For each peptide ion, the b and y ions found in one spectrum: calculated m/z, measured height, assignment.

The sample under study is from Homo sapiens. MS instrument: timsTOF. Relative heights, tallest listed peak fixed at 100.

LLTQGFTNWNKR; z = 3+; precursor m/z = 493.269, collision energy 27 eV
303.214	14	y(2)+
359.193	21	y(5)++
417.257	31	y(3)+
483.251	25	y(7)++
511.762	31	y(8)++
575.791	50	y(9)++
603.336	12	y(4)+
626.315	100	y(10)++
652.343	13	b(11)++
682.857	16	y(11)++
717.379	14	y(5)+
818.427	8	y(6)+
965.495	21	y(7)+
1022.517	30	y(8)+
1150.575	14	y(9)+

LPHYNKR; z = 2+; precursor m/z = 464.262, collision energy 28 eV
303.214	8	y(2)+
348.203	18	b(3)+
417.257	5	y(3)+
511.266	7	b(4)+
580.320	64	y(4)+
625.309	6	b(5)+
717.379	100	y(5)+
753.404	7	b(6)+
814.432	53	y(6)+

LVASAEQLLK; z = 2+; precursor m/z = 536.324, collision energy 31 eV
213.160	12	b(2)+
260.197	7	y(2)+
284.197	16	b(3)+
373.281	14	y(3)+
501.340	8	y(4)+
630.382	8	y(5)+
701.419	20	y(6)+
788.451	21	y(7)+
812.451	11	b(8)+
859.488	100	y(8)+
958.557	16	y(9)+